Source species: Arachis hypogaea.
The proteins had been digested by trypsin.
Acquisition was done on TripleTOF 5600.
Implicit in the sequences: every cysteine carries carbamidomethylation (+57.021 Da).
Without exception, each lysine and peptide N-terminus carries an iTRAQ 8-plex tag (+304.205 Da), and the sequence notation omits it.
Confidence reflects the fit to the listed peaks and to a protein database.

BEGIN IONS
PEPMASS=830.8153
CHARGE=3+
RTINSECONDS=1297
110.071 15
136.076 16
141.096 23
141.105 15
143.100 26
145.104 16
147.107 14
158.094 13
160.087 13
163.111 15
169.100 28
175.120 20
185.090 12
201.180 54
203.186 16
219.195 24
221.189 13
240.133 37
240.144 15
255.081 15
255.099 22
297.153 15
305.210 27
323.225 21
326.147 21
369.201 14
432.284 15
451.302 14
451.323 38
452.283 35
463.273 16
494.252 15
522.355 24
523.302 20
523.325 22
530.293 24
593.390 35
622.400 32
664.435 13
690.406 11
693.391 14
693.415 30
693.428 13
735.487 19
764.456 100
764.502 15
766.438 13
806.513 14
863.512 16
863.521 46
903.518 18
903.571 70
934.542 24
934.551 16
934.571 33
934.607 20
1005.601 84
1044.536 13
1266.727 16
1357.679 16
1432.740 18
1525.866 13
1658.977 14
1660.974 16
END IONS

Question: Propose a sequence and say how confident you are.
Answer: {"FAVAAVAAPAAGTGGAPAAAAAK": "confident"}

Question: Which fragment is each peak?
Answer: 451.323 -> y1 +K, 522.355 -> y2 +A, 593.390 -> y3 +A, 664.435 -> y4 +A, 806.513 -> y6 +AA, 903.571 -> y7 +P, 452.283 -> b1 +F, 523.325 -> b2 +A, 622.400 -> b3 +V, 693.428 -> b4 +A, 764.456 -> b5 +A, 863.521 -> b6 +V, 934.571 -> b7 +A, 1005.601 -> b8 +A

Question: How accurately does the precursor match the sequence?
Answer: Theory gives m/z 830.8145; the error is then +1.0 ppm.

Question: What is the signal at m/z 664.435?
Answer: The peak at m/z 664.435 is the ion y4, which here means the last 4 residues (AAAK), charge 1+.

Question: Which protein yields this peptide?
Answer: 60S acidic ribosomal protein P0 (Ahy_A07g031970, A0A445C5M8), residues 278 to 300.